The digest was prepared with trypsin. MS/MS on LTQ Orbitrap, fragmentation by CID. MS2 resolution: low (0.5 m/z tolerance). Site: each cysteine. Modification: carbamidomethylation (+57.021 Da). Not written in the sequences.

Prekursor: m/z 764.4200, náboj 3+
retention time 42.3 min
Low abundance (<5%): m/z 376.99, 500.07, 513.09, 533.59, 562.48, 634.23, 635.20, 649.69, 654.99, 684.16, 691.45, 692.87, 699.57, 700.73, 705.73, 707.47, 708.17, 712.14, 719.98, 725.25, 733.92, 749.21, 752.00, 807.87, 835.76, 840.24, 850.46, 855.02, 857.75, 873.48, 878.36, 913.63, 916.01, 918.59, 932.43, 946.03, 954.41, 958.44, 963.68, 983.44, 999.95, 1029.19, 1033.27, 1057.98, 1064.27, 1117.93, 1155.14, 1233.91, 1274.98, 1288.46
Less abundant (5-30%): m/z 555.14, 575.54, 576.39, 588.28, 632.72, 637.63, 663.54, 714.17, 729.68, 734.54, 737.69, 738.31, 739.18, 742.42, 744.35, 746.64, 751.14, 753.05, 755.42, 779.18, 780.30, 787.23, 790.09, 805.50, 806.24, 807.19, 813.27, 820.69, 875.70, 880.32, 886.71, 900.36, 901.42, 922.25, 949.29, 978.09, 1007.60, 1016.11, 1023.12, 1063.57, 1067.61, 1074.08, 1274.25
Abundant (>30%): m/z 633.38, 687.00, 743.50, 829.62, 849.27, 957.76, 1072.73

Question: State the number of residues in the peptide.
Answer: A total of 23 residues.

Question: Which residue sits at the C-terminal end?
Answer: Residue: lysine (K).

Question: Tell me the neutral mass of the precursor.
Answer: 2290.238 Da, i.e. (m/z − 1.00728) × 3.

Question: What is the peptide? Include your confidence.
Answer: TAELINHPEVAVVLATGGAAMVK
ID confidence: high, 99%

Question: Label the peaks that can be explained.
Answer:
| m/z | ion |
|---|---|
| 576.39 | y_6 |
| 633.38 | y_7 |
| 734.54 | y_8 |
| 805.50 | y_9 |
| 918.59 | y_10 |
| 957.76 | b_20 2+ |
| 634.23 | y_7 isotope |

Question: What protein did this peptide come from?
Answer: Aldehyde-alcohol dehydrogenase (C8U37_1337, A0A2T5I843), residues 190 to 212.

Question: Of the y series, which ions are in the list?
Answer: y6, y7, y8, y9 and y10.

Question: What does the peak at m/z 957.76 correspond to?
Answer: The peak at m/z 957.76 belongs to b_20 2+, i.e. the first 20 residues (TAELINHPEVAVVLATGGAA), charge 2+.